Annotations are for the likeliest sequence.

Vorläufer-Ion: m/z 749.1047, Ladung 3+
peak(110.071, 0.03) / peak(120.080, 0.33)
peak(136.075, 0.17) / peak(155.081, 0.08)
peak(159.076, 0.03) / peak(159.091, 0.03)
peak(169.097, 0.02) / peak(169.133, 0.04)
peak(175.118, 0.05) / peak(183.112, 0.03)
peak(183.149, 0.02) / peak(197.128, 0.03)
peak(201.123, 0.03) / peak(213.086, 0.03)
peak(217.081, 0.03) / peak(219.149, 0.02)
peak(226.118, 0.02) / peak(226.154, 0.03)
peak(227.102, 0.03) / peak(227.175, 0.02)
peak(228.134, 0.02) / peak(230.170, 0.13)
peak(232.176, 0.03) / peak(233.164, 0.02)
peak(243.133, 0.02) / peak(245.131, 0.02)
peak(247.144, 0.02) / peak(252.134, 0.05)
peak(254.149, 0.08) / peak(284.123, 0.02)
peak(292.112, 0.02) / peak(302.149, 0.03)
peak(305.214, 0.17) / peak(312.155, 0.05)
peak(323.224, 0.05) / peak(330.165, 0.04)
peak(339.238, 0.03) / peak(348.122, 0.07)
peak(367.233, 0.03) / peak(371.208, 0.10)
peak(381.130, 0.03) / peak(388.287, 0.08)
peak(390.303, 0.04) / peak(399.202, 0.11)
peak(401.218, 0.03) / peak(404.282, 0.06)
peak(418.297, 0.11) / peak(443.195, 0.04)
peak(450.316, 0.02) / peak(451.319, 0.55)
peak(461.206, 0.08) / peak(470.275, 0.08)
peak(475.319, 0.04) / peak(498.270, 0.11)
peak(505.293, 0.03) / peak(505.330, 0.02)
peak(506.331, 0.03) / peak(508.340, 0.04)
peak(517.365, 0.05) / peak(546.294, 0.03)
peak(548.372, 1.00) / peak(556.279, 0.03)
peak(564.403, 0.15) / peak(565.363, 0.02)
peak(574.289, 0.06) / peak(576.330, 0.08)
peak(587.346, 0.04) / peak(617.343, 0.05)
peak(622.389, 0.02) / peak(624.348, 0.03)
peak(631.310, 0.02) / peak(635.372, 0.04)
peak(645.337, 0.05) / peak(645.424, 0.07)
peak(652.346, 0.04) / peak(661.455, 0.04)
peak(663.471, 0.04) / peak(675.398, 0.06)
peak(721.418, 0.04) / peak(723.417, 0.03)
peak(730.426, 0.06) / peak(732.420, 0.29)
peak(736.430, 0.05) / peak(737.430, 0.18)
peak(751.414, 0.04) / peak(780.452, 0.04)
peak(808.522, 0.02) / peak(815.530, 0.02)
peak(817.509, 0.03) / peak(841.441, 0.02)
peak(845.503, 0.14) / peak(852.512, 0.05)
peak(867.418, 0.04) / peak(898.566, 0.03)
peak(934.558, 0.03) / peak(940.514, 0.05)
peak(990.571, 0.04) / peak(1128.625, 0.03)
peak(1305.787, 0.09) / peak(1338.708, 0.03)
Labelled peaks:
mz,ion
451.319,y1
548.372,y2
661.455,y3
808.522,y4
1305.787,y9
201.123,b2
330.165,b3
461.206,b4
574.289,b5
841.441,b8
940.514,b9
1338.708,b13
183.112,b2-H2O
312.155,b3-H2O
443.195,b4-H2O
556.279,b5-H2O
546.294,a5
252.134,int PPG
254.149,int GPV
302.149,int PGF
348.122,int SEM
367.233,int LGPV
399.202,int PPGF
401.218,int PGFV
498.270,int PPGFV
645.337,int PPGFVF
120.080,Imm-F
305.214,tag ion
Putative peptide: ISEMLLGPVPPGFVFLPK(tmtpro)
P(correct): 99%
Modifications: a TMTpro tag on K18
Mass error: +0.3 ppm
Intensity explained: 47%
Taxon: Mus musculus
Observed mass: 2244.292 Da

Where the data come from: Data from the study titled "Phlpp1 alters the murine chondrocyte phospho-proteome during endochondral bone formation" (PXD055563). In terms of species, the sample is from Mus musculus. Recorded for this sample: material: chondrocytes; extract: total protein (unenriched); fraction: 09. The protein sample was treated with trypsin for digestion. For these measurements the instrument was Orbitrap Fusion Lumos.